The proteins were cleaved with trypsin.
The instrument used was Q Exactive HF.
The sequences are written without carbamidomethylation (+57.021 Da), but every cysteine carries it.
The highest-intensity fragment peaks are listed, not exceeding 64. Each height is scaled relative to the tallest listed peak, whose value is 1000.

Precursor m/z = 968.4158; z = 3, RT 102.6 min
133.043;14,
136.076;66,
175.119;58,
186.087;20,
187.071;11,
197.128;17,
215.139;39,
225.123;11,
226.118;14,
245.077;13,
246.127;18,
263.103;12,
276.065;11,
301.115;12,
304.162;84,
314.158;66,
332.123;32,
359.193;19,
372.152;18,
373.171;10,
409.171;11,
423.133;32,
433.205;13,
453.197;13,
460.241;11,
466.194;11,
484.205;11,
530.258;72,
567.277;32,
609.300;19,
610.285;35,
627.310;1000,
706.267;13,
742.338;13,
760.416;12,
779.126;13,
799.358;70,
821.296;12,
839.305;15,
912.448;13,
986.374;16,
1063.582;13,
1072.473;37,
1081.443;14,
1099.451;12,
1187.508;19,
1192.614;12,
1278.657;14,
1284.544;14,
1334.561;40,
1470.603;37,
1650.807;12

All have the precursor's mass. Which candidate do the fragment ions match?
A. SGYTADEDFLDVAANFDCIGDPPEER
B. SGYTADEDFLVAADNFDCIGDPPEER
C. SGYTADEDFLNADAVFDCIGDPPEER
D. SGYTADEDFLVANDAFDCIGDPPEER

Chosen: C (SGYTADEDFLNADAVFDCIGDPPEER). Ion matches (b and y): 16 for A, 16 for B, 18 for C and 16 for D.

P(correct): 99%
Annotation:
- 133.043: imm(C(cam))
- 136.076: imm(Y)
- 175.119: y1
- 186.087: internal-NA
- 187.071: internal-AD
- 245.077: internal-DE
- 263.103: internal-DF
- 276.065: internal-DC
- 301.115: internal-NAD
- 304.162: y2
- 314.158: y5++
- 372.152: internal-NADA
- 409.171: b4
- 423.133: internal-FDC
- 433.205: y3
- 453.197: internal-PPEE
- 530.258: y4
- 609.300: y5-H2O
- 610.285: y5-NH3
- 627.310: y5
- 706.267: b7-H2O
- 742.338: y6
- 799.358: y7
- 821.296: b8-H2O
- 839.305: b8
- 912.448: y8
- 986.374: b9
- 1072.473: y9
- 1081.443: b10-H2O
- 1099.451: b10
- 1187.508: y10
- 1284.544: b12
- 1334.561: y11
- 1470.603: b14